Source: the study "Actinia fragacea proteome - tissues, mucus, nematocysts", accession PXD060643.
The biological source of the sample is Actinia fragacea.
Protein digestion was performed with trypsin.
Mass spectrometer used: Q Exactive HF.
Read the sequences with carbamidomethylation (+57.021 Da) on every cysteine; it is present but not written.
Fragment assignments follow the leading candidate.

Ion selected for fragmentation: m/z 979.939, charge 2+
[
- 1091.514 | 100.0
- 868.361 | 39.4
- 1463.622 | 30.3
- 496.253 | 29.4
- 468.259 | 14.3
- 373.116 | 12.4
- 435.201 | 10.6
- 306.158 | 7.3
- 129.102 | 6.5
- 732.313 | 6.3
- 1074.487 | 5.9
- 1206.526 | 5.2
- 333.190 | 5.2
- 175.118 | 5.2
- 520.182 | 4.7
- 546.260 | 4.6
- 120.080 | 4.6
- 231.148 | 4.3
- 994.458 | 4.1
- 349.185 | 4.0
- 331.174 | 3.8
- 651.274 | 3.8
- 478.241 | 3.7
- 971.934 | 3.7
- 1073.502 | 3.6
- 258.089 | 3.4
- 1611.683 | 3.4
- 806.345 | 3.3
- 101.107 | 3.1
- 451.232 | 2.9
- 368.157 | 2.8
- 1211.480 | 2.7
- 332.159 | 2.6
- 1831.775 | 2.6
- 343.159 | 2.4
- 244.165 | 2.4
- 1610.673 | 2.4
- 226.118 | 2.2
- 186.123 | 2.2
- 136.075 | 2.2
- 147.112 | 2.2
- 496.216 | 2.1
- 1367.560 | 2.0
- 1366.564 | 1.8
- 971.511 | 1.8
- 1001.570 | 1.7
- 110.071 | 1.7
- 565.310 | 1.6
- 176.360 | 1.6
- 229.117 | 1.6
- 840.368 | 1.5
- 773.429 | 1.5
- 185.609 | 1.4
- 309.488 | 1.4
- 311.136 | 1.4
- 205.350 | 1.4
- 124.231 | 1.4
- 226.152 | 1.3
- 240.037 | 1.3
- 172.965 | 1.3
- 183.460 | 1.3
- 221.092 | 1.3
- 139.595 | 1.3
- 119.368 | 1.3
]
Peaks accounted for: 1091.514 is y9; 868.361 is b7; 1463.622 is y12; 496.253 is b4; 468.259 is a4; 373.116 is int. PCD; 435.201 is y3; 306.158 is y2; 732.313 is y12 2+; 1074.487 is y9-NH3; 175.118 is y1; 520.182 is int. FPCD; 546.260 is y9 2+; 120.080 is immonium F; 994.458 is y8; 349.185 is b3; 331.174 is b3-H2O; 651.274 is y5; 478.241 is b4-H2O; 1073.502 is y9-H2O; 258.089 is int. PC; 101.107 is a1; 368.157 is int. GYF; 332.159 is b3-NH3; 186.123 is b2; 136.075 is immonium Y; 1367.560 is y11 isotope; 1366.564 is y11; 840.368 is a7; 311.136 is int. YF; 221.092 is int. GY
First choice: KGYFPCDPPFVTDEMR
Confidence: 99%
Formula: C88H127N21O26S2 | Theoretical neutral mass: 1957.8703 Da | Explained intensity: 80% | Backbone bonds with an ion: 10 of 15 | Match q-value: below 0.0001 | Measured neutral mass: 1957.863 Da